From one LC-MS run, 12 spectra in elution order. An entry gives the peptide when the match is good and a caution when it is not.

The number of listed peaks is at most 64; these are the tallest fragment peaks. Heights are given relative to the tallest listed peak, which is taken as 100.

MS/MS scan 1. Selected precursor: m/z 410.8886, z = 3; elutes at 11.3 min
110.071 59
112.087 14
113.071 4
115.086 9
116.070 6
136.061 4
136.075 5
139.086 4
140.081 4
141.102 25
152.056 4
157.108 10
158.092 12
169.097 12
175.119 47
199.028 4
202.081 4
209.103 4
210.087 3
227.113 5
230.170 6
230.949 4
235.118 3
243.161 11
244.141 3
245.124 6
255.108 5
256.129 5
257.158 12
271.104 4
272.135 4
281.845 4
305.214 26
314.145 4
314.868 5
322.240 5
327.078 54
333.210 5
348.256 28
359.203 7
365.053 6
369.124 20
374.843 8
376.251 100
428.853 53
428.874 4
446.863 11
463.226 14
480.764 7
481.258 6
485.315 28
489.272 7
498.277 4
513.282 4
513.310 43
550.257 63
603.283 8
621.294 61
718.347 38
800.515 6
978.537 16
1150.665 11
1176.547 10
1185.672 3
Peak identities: y1 at 175.119 | y5 at 463.226 | y6 at 550.257 | y7 at 621.294 | y8 at 718.347 | b1 at 376.251 | b2 at 513.310 | b2++ at 257.158 | y1-H2O at 157.108 | y1-NH3 at 158.092 | y2-H2O at 244.141 | y2-NH3 at 245.124 | y7-H2O at 603.283 | a1 at 348.256 | a2 at 485.315 | int PA-CO at 141.102 | int PA at 169.097 | int SGG at 202.081 | int HP at 235.118 | int PAS at 256.129 | H immonium at 110.071 | R-NH3 immonium at 112.087 | whole tag at 305.214
Top candidate: [TMTpro]-AHPASGGSSR
How sure: confident
Theoretical neutral mass: 1229.6437 Da | Observed mass: 1229.644 Da

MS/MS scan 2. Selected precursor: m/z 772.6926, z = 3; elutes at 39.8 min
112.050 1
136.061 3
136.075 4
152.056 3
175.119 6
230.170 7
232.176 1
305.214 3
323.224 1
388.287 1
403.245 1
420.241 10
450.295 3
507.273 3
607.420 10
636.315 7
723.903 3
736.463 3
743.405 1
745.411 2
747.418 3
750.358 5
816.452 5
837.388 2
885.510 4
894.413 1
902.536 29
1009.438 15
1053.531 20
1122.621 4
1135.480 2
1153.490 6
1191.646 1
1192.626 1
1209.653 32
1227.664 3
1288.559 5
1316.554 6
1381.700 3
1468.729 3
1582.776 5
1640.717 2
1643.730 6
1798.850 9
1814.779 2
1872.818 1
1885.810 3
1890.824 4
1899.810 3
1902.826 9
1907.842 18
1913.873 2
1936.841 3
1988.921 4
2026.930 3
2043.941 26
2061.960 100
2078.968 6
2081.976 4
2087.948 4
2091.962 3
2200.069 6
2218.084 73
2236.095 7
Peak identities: y1 at 175.119 | y2 at 607.420 | y3 at 736.463 | b1 at 420.241 | b2 at 507.273 | b3 at 636.315 | b4 at 750.358 | b5 at 837.388 | b6 at 894.413 | b7 at 1009.438 | b9 at 1153.490 | b10 at 1316.554 | y4-H3PO4++ at 403.245 | y5-H3PO4 at 902.536 | y7-H3PO4 at 1122.621 | y8-H3PO4 at 1209.653 | y10-H3PO4 at 1381.700 | y11-H3PO4 at 1468.729 | y12-H3PO4 at 1582.776 | y14-H3PO4 at 1798.850 | b9-H2O at 1135.480 | a10 at 1288.559 | Y immonium at 136.075 | whole tag at 305.214
Top candidate: [TMTpro]-DSENSGDSGYPS[Phospho]EK[TMTpro]R
How sure: confident
Theoretical neutral mass: 2315.0564 Da | Observed mass: 2315.056 Da

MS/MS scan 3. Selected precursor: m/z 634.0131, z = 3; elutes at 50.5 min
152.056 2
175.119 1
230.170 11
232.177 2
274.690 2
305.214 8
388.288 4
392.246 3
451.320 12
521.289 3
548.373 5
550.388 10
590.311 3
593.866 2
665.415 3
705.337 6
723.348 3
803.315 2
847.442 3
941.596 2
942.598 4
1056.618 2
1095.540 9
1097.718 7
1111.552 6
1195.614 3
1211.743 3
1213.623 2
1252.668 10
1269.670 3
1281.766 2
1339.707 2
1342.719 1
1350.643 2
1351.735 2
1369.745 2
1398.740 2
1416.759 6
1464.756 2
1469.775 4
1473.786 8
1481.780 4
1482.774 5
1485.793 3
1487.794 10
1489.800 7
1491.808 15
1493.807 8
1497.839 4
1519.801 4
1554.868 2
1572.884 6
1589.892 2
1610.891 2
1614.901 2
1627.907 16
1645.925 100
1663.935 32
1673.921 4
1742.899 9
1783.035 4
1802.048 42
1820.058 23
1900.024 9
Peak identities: y1 at 451.320 | y2 at 550.388 | y3 at 665.415 | y4 at 1097.718 | b1 at 392.246 | b2 at 521.289 | b4 at 803.315 | b6 at 1350.643 | y6-H3PO4 at 1281.766 | b3-H3PO4 at 590.311 | b4-H3PO4 at 705.337 | b6-H3PO4 at 1252.668 | b7-H3PO4 at 1351.735 | p at 1900.024 | whole tag at 305.214
Top candidate: [TMTpro]-SES[Phospho]DK[TMTpro]DVK[TMTpro]
How sure: fairly confident
Theoretical neutral mass: 1899.0172 Da | Observed mass: 1899.017 Da

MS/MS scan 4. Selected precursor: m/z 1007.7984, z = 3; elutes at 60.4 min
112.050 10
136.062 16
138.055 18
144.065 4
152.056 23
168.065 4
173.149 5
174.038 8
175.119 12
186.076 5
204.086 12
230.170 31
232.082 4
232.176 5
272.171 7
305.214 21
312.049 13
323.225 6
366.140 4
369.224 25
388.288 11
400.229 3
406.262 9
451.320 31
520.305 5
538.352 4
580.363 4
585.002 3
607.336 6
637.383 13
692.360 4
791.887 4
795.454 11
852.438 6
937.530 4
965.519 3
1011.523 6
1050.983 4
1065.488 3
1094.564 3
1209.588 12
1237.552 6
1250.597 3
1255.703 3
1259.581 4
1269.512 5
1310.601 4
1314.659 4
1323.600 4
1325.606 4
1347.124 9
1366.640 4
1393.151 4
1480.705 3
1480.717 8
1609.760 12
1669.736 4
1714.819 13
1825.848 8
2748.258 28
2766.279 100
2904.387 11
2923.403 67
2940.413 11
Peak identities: y1 at 451.320 | y2 at 580.363 | y3 at 637.383 | y5 at 795.454 | y7 at 1011.523 | b1 at 406.262 | b2 at 520.305 | b3 at 607.336 | b6 at 852.438 | b7 at 965.519 | b8 at 1094.564 | b9 at 1209.588 | b11 at 1480.717 | b12 at 1609.760 | y10-H3PO4 at 1314.659 | y13-H3PO4 at 1714.819 | y21-H3PO4++ at 1259.581 | b14-H3PO4 at 1825.848 | a7 at 937.530 | whole tag at 305.214
Top candidate: [TMTpro]-TNSSTGLEDRDEFS[Phospho]SSEGTGEK[TMTpro]
How sure: leaning
Next best: [TMTpro]-TNSSTGLEDRDEFSS[Phospho]SEGTGEK[TMTpro] [doubtful]
Observed mass: 3020.373 Da

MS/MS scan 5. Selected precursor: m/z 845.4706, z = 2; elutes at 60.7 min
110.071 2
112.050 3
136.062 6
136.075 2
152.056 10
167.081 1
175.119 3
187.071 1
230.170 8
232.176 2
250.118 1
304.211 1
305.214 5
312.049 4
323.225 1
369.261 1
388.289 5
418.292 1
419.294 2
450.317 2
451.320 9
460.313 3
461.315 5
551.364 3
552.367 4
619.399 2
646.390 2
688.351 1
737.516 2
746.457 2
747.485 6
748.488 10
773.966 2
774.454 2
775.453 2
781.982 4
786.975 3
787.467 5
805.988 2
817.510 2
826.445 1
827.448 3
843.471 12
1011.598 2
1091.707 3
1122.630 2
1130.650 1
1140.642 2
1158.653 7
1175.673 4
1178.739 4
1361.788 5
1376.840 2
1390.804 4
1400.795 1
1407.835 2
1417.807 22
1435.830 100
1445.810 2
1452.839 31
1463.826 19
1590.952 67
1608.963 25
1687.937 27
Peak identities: y1 at 451.320 | y2 at 552.367 | y4 at 748.488 | b1 at 461.315 | b3 at 775.453 | y5-H3PO4 at 817.510 | a2 at 619.399 | whole tag at 305.214
Top candidate: [TMTpro]-RWQS[Phospho]PVTK[TMTpro]
How sure: fairly confident
Theoretical neutral mass: 1688.9260 Da | Observed mass: 1688.927 Da

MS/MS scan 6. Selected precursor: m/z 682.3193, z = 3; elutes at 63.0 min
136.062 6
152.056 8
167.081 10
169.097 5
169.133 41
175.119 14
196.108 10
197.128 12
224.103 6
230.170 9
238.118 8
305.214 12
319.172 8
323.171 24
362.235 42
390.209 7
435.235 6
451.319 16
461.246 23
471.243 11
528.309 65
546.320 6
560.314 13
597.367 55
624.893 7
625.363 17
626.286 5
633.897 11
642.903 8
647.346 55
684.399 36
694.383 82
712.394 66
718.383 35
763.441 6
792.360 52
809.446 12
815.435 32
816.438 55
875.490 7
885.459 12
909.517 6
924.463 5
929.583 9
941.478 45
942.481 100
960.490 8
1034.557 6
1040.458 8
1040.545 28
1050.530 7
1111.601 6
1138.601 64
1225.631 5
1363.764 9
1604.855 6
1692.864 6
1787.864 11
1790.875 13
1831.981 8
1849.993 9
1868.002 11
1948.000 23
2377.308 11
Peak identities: y1 at 175.119 | y3 at 390.209 | y4 at 461.246 | y5 at 560.314 | y6 at 647.346 | y7 at 718.383 | y8 at 815.435 | b1 at 362.235 | b3 at 626.286 | y10-H3PO4 at 941.478 | y10-H3PO4++ at 471.243 | y11-H3PO4 at 1040.545 | b3-H3PO4 at 528.309 | b4-H3PO4 at 625.363 | b5-H3PO4 at 712.394 | b5-H2O at 792.360 | b6-H3PO4 at 809.446 | whole tag at 305.214
Top candidate: [TMTpro]-GPS[Phospho]PSPVGS[Phospho]PASVAQSR
How sure: fairly confident
Next best: [TMTpro]-GPSPS[Phospho]PVGS[Phospho]PASVAQSR [doubtful]
Theoretical neutral mass: 2043.9352 Da | Observed mass: 2043.936 Da

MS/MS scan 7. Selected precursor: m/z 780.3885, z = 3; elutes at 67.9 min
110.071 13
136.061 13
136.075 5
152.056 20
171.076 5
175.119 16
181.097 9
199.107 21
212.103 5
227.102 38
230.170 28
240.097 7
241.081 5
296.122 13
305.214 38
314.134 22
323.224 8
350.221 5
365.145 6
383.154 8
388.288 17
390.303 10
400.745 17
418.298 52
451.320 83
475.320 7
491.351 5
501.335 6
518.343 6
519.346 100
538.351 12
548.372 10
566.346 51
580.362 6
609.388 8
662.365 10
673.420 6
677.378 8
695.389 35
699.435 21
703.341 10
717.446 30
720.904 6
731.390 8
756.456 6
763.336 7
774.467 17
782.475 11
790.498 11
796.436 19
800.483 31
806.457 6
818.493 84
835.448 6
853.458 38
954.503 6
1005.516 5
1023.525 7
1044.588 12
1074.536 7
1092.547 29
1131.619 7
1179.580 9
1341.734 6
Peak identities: y1 at 451.320 | y2 at 566.346 | y3 at 695.389 | y4 at 796.436 | y5 at 853.458 | y6 at 954.503 | b1 at 418.298 | b2 at 519.346 | b4 at 717.446 | b5 at 818.493 | b7 at 1044.588 | b8 at 1131.619 | y3-H2O at 677.378 | y5-H2O at 835.448 | y7-H3PO4 at 1023.525 | b2-H2O at 501.335 | b4-H2O at 699.435 | b5-H2O at 800.483 | a1 at 390.303 | a2 at 491.351 | a5 at 790.498 | int TP-H2O at 181.097 | int TP at 199.107 | int PE at 227.102 | int PES-H2O at 296.122 | int PES at 314.134 | whole tag at 305.214
Top candidate: [TMTpro]-LTPTTPESSS[Phospho]TGTEDK[TMTpro]
How sure: tentative
Next best: [TMTpro]-LTPTTPESS[Phospho]STGTEDK[TMTpro] [doubtful]
Observed mass: 2338.144 Da

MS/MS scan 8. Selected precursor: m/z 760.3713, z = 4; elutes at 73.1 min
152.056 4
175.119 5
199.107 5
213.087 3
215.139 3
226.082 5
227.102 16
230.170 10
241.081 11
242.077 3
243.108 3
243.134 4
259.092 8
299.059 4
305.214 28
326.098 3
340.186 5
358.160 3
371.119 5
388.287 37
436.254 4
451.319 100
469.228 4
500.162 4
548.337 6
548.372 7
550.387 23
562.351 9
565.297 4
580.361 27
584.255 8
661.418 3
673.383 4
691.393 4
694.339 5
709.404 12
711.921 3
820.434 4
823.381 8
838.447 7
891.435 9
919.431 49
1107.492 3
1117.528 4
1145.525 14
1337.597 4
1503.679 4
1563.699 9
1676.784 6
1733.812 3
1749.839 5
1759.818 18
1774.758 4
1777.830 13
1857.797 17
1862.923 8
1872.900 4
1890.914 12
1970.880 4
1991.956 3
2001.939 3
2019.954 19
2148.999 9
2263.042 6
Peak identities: y1 at 451.319 | y2 at 550.387 | b1 at 436.254 | b2 at 565.297 | b3 at 694.339 | b4 at 823.381 | b12 at 1774.758 | y3-NH3 at 661.418 | b7-H3PO4 at 1107.492 | b11-H3PO4 at 1563.699 | b12-H3PO4 at 1676.784 | b13-H3PO4 at 1777.830 | b13-H2O at 1857.797 | b14-H3PO4 at 1890.914 | b14-H2O at 1970.880 | b15-H3PO4 at 2019.954 | b16-H3PO4 at 2148.999 | b17-H3PO4 at 2263.042 | whole tag at 305.214
Top candidate: [TMTpro]-MEEES[Phospho]QSQGRDLTLEENQVK[TMTpro]
How sure: tentative
Next best: [TMTpro]-MEEESQS[Phospho]QGRDLTLEENQVK[TMTpro] [tentative]
Observed mass: 3037.456 Da

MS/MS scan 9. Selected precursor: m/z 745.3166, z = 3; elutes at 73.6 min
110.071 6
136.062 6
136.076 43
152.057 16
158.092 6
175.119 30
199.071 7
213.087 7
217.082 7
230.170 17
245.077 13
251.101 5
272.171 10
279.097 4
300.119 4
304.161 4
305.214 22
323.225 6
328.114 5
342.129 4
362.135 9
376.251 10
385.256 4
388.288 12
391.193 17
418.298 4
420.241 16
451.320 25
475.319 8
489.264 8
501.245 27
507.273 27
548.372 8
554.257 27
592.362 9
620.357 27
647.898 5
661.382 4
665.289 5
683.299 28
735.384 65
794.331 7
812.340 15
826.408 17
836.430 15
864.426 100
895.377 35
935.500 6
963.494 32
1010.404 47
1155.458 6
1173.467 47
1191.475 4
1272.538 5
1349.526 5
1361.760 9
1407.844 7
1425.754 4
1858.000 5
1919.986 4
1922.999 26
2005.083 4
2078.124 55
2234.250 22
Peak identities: y1 at 175.119 | y2 at 304.161 | y3 at 391.193 | y4 at 554.257 | y5 at 683.299 | y6 at 812.340 | b1 at 420.241 | b2 at 507.273 | b3 at 620.357 | b4 at 735.384 | b5 at 864.426 | b6 at 963.494 | y1-NH3 at 158.092 | y5-H2O at 665.289 | y6-H2O at 794.331 | y7-H3PO4 at 895.377 | y8-H3PO4 at 1010.404 | y9-H3PO4 at 1173.467 | y10-H3PO4 at 1272.538 | b2-H2O at 489.264 | a3 at 592.362 | a5 at 836.430 | a6 at 935.500 | int SE-H2O at 199.071 | int SE at 217.082 | int DE at 245.077 | int YS at 251.101 | int YD at 279.097 | Y immonium at 136.076 | whole tag at 305.214
Top candidate: [TMTpro]-DSIDEVYDT[Phospho]EEYSER
How sure: confident
Theoretical neutral mass: 2232.9272 Da | Observed mass: 2232.928 Da

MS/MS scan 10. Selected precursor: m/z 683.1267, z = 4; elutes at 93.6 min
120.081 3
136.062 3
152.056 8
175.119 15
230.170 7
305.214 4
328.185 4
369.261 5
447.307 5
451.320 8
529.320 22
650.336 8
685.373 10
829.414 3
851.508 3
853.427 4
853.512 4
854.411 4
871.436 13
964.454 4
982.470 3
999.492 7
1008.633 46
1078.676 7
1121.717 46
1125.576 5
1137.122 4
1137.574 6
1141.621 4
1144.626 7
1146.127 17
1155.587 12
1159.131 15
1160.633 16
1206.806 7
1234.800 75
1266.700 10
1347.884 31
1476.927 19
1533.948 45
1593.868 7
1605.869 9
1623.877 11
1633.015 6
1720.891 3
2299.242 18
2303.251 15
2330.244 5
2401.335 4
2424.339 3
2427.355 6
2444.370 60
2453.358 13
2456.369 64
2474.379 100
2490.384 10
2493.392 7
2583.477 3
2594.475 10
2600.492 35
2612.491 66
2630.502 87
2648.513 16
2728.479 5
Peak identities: y1 at 175.119 | y4 at 529.320 | b1++ at 369.261 | b3++ at 447.307 | b4 at 1008.633 | b5 at 1121.717 | b6 at 1234.800 | b7 at 1347.884 | b8 at 1476.927 | b9 at 1533.948 | b10 at 1633.015 | y6-H3PO4 at 685.373 | y8-H3PO4 at 871.436 | y9-H3PO4 at 999.492 | y11-H3PO4 at 1155.587 | y15-H3PO4 at 1623.877 | a6 at 1206.806 | int VDL at 328.185 | whole tag at 305.214
Top candidate: [TMTpro]-K[TMTpro]GVDLLLEGVQGESS[Phospho]PTRR
How sure: leaning
Next best: [TMTpro]-K[TMTpro]GVDLLLEGVQGES[Phospho]SPTRR [doubtful]
Observed mass: 2728.478 Da

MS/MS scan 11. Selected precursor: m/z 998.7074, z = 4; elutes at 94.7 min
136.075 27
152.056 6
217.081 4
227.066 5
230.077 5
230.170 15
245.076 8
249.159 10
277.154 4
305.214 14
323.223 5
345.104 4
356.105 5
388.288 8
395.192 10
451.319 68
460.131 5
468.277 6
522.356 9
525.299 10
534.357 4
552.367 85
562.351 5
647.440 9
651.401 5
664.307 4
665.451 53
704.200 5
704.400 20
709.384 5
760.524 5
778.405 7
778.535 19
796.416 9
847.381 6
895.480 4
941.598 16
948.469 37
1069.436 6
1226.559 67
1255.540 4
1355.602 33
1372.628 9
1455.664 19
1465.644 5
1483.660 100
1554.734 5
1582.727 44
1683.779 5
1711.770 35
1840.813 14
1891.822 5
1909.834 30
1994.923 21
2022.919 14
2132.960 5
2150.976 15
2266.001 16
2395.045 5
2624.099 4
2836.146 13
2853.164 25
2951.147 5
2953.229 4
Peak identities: y1 at 451.319 | y2 at 552.367 | y3 at 665.451 | y4 at 778.535 | y5 at 941.598 | b3 at 704.400 | b5 at 948.469 | b7 at 1226.559 | b8 at 1355.602 | b9 at 1483.660 | b10 at 1582.727 | b11 at 1711.770 | b12 at 1840.813 | y2-H2O at 534.357 | y3-H2O at 647.440 | y4-H2O at 760.524 | b9-H2O at 1465.644 | b11-H2O++ at 847.381 | b13-H3PO4 at 1909.834 | b14-H3PO4 at 2022.919 | b15-H3PO4 at 2150.976 | b16-H3PO4 at 2266.001 | b17-H3PO4 at 2395.045 | b18-H3PO4++ at 1255.540 | b22-H3PO4 at 2953.229 | a9 at 1455.664 | a10 at 1554.734 | a11 at 1683.779 | int DE-CO at 217.081 | int DE-H2O at 227.066 | int DN at 230.077 | int DE at 245.076 | int YI-CO at 249.159 | int YI at 277.154 | int DDN at 345.104 | int DDND at 460.131 | Y immonium at 136.075 | whole tag at 305.214
Top candidate: [TMTpro]-RQDEDYDEQVEES[Phospho]LQDEDDNDVYILTK[TMTpro]
How sure: confident
Theoretical neutral mass: 3990.8029 Da | Observed mass: 3990.800 Da

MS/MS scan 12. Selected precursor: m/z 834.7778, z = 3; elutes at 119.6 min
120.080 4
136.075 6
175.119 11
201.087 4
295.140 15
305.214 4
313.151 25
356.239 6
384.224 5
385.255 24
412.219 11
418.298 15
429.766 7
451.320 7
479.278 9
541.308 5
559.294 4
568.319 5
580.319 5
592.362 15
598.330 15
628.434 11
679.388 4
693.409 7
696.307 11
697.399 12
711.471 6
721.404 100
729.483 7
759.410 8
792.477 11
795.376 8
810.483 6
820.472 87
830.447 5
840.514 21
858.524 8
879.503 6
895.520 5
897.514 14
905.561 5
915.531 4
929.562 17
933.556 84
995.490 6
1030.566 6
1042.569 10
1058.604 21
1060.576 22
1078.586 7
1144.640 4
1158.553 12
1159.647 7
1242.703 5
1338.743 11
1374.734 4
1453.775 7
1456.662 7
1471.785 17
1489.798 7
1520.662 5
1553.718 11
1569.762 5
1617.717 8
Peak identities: y1 at 175.119 | y3 at 385.255 | y6 at 696.307 | y7 at 795.376 | y9 at 995.490 | y10 at 1158.553 | y14 at 1569.762 | b2 at 479.278 | b3 at 592.362 | b4 at 721.404 | b5 at 820.472 | b6 at 933.556 | y5-H3PO4 at 541.308 | y6-H3PO4 at 598.330 | y7-H3PO4 at 697.399 | y8-H3PO4 at 810.483 | y9-H3PO4 at 897.514 | y10-H3PO4 at 1060.576 | y11-H3PO4 at 1159.647 | y13-H3PO4 at 1374.734 | y14-H3PO4 at 1471.785 | a4 at 693.409 | a5 at 792.477 | a6 at 905.561 | int PSQ-H2O at 295.140 | int PSQ at 313.151 | int PSQV at 412.219 | Y immonium at 136.075 | whole tag at 305.214
Top candidate: [TMTpro]-SSLEVLPSQVYSLVGSS[Phospho]PLR
How sure: fairly confident
Next best: [TMTpro]-SSLEVLPSQVYSLVGS[Phospho]SPLR [doubtful]
Theoretical neutral mass: 2501.3103 Da | Observed mass: 2501.312 Da

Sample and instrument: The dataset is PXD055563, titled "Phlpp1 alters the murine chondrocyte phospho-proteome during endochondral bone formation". Sample: Mus musculus. Recorded for this sample: material: chondrocytes; extract: phosphopeptide enriched (Fe-NTA); fraction: 07. enzyme=trypsin. Tandem mass spectra were obtained on Orbitrap Fusion Lumos.